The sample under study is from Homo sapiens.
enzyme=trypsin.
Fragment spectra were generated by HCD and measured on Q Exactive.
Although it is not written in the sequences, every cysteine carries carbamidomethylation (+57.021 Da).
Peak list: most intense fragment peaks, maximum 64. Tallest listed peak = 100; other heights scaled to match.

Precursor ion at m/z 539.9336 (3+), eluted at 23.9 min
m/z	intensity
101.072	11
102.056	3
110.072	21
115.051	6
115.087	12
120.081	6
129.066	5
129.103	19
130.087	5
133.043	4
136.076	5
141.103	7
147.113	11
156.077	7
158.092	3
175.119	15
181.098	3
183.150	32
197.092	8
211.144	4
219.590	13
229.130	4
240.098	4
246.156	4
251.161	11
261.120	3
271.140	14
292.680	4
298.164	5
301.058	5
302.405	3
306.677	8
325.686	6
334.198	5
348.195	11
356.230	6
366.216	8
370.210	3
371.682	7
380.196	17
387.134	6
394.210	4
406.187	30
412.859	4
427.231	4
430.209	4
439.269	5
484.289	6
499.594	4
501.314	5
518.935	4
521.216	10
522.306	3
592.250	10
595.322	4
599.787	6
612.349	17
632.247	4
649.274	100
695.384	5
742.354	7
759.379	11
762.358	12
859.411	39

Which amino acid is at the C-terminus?
R (arginine).

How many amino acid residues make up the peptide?
13 residues.

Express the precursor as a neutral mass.
1616.779 Da. Working: subtract the proton mass 1.00728 from the m/z, then multiply by 3.

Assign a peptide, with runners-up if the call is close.
LK[GG]QQM[Oxidation]PLGADCAR
Assignment confidence: 99%

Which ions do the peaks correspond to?
Q immonium 101.072, internal GA 129.066, C(cam) immonium 133.043, y1-NH3 158.092, y1 175.119, internal PL-CO 183.150, internal PL 211.144, y2-NH3 229.130, y2 246.156, b4-NH3 2+ 298.164, b4 2+ 306.677, b2 356.230, b5-NH3 2+ 371.682, b5 2+ 380.196, y3 406.187, y8 2+ 430.209, b3 484.289, y4 521.216, y5 592.250, b4-NH3 595.322, b4 612.349, y6-NH3 632.247, y6 649.274, b5-CH4SO 695.384, b5-NH3 742.354, b5 759.379, y7 762.358, y8 859.411

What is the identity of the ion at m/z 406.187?
The ion observed at m/z 406.187 is y3. It represents the last 3 residues (CAR), charge 1+.

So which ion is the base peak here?
The signal at m/z 649.274 is annotated y6: the last 6 residues (GADCAR), charge 1+.

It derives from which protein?
Max dimerization protein 3 (MXD3, Q9BW11), residues 80 to 92.